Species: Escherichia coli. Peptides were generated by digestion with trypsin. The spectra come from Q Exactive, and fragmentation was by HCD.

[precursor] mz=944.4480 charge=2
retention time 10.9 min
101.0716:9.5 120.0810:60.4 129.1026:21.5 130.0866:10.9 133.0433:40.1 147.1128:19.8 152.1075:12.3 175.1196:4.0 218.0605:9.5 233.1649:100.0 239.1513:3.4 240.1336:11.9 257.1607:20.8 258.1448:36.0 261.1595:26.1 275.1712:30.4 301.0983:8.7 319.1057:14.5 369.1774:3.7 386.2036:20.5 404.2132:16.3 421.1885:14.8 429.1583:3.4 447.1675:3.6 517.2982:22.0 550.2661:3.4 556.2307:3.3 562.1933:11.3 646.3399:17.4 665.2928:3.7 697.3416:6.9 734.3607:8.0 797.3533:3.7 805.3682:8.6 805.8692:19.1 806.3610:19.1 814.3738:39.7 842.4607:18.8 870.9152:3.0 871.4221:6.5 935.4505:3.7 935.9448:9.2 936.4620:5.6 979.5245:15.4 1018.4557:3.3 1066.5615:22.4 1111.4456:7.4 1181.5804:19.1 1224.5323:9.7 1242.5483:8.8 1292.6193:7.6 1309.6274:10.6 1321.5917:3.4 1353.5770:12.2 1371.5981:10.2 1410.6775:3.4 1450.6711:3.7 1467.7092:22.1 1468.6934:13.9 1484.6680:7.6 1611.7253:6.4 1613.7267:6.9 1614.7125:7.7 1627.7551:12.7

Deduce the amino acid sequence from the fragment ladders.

The precursor at m/z 944.4480, charge 2+, has a neutral mass of 1886.881 Da.

Series: y; read from: C-terminus; start: water plus a proton (19.018):
y1 147.1128: +128.0950 = K
y2 275.1712: +128.0584 = Q
y3 404.2132: +129.0420 = E
y4 517.2982: +113.0850 = L/I
y5 646.3399: +129.0417 = E
y 842.4607: +196.1208 = possibly P + V
y 979.5245: +137.0638 = H
y 1066.5615: +87.0370 = S
y 1181.5804: +115.0189 = D
y 1309.6274: +128.0470 = Q
y 1410.6775: +101.0501 = T
y 1467.7092: +57.0317 = G
Beyond the last y ion, up to the whole peptide (MH+): 420.18 = an open gap

Reading the b ions from the N-terminus, with a proton (1.007) as the start:
b2 261.1595: +260.1522 = possibly F + L/I
b3 421.1885: +160.0290 = C(+57.02)
b 1242.5483: +821.3598 = an open gap
b 1371.5981: +129.0498 = E
b 1484.6680: +113.0699 = L/I
b 1613.7267: +129.0587 = E
Going from the last b ion to the whole peptide (MH+ minus water): 256.15 = possibly K + Q

So far the sequence reads [260.1522]C[Carbamidomethyl]GTQDSH[196.1208]ELEQK, with masses in place of the unread parts. Mass does not tell L from I, so L stands for either.

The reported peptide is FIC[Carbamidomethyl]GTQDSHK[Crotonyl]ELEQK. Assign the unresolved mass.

260.1522: FI, 260.152 by calculation
196.1208: K[Crotonyl], 196.121 by calculation
Peptide mass: 1886.883 Da (calculated).

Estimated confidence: 0.99
Interpreted peaks: {"a2": 233.1649, "immonium F": 120.0810, "immonium C(cam)": 133.0433, "y13++": 814.3738, "y2-NH3": 258.1448, "y2": 275.1712, "b2": 261.1595, "y8": 1066.5615, "y12": 1467.7092, "y4": 517.2982, "y1-H2O": 129.1026, "y2-H2O": 257.1607, "y3-H2O": 386.2036, "y1": 147.1128, "y9": 1181.5804, "y6": 842.4607, "y5": 646.3399, "y3": 404.2132, "y7": 979.5245, "b3": 421.1885, "int C[Carbamidomethyl]GT": 319.1057, "b11-H2O": 1353.5770, "y1-NH3": 130.0866, "y10": 1309.6274, "b11": 1371.5981, "immonium Q": 101.0716, "int C[Carbamidomethyl]G": 218.0605, "prec-NH3++": 935.9448, "b10": 1242.5483, "int C[Carbamidomethyl]GT-H2O": 301.0983, "y13-H2O++": 805.3682, "y12++": 734.3607, "y10-NH3": 1292.6193, "b12": 1484.6680, "b13": 1613.7267, "prec-H2O++": 935.4505, "y12-NH3": 1450.6711, "int C[Carbamidomethyl]GTQ": 447.1675, "y11": 1410.6775, "int SHK[Crotonyl]E": 550.2661, "y14++": 870.9152}